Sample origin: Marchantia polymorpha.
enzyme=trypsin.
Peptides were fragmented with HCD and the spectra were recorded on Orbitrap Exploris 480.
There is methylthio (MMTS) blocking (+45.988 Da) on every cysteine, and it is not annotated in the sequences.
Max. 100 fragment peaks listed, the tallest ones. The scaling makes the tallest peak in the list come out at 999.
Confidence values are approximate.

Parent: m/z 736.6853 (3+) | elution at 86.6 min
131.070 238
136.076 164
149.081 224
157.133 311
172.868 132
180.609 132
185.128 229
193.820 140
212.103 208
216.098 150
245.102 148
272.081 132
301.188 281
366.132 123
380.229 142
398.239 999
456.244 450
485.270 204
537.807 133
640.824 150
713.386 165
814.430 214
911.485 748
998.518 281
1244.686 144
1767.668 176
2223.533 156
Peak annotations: 136.076 immonium Y, 157.133 a2, 185.128 b2, 212.103 int. PN, 301.188 y3, 366.132 int. SYD, 380.229 y4-H2O, 398.239 y4, 456.244 y9(2+), 485.270 y5, 640.824 y13(2+), 713.386 y7, 814.430 y8, 911.485 y9, 998.518 y10
Top candidate: ALSYDGFSSPNASPTDLSPPGK
Match probability: 90%
Elemental formula: C97H146N24O35
Calculated mass: 2207.0382 Da
Precursor mass error: -1.9 ppm
Backbone bonds with an ion: 9 of 21
Order taken from the database: A1-L2, S3-S9, P10-A12, D16-L17, P20-K22